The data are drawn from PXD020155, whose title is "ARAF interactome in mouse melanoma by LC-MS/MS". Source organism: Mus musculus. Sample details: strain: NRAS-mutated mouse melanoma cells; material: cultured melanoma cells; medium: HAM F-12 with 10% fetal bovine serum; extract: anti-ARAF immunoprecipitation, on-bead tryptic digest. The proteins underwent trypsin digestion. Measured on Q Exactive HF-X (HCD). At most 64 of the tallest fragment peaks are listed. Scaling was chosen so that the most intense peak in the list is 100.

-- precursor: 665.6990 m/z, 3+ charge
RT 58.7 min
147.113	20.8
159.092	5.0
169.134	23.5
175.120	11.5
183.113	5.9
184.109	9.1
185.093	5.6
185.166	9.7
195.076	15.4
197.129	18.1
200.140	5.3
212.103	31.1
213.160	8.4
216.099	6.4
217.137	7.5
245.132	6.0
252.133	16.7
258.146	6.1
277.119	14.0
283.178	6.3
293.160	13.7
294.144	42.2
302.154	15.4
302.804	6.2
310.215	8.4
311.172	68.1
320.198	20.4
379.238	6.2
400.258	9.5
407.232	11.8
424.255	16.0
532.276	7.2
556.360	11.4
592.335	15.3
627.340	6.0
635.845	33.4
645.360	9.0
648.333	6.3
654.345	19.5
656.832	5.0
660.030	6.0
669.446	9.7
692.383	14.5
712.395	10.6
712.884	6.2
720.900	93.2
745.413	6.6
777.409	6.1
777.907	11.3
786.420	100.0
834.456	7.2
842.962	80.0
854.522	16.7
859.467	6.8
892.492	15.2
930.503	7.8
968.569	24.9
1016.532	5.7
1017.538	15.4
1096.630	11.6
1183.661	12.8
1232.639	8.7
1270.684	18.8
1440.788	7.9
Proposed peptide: NPVIMGLSSQNGQLRGPVK (99%)
Chemical formula: C85H147N27O26S
Precursor mass error: +1.0 ppm
Intensity explained: 81%
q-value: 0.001
Protein match: Probable ATP-dependent RNA helicase DDX6 (Ddx6, P54823)
Organism: Mus musculus
Order taken from the database: N1-P2, G12-Q13, G16-V18
Fragment assignments:
y(1) 147.11
internal-PV-CO 169.13
a(2) 184.11
internal-VI-CO 185.17
b(2)-NH3 195.08
internal-PV 197.13
b(2) 212.10
internal-VI 213.16
internal-SQ 216.10
internal-IM-CO 217.14
internal-IM 245.13
internal-GLS 258.15
a(3) 283.18
b(3)-H2O 293.16
b(3)-NH3 294.14
internal-IMG 302.15
internal-PVI 310.22
b(3) 311.17
y(4) 400.26
b(4)-NH3 407.23
b(4) 424.26
y(5) 556.36
y(11)^2+ 592.34
y(12)-NH3^2+ 627.34
y(12)^2+ 635.85
precursor-NH3^3+ 660.03
y(6) 669.45
y(13)^2+ 692.38
y(14)-NH3^2+ 712.40
y(14)^2+ 720.90
y(15)-H2O^2+ 777.41
y(15)-NH3^2+ 777.91
y(15)^2+ 786.42
y(16)-NH3^2+ 834.46
y(16)^2+ 842.96
y(8) 854.52
y(17)^2+ 892.49
y(9) 968.57
y(10) 1096.63
y(11) 1183.66
y(12) 1270.68
y(14) 1440.79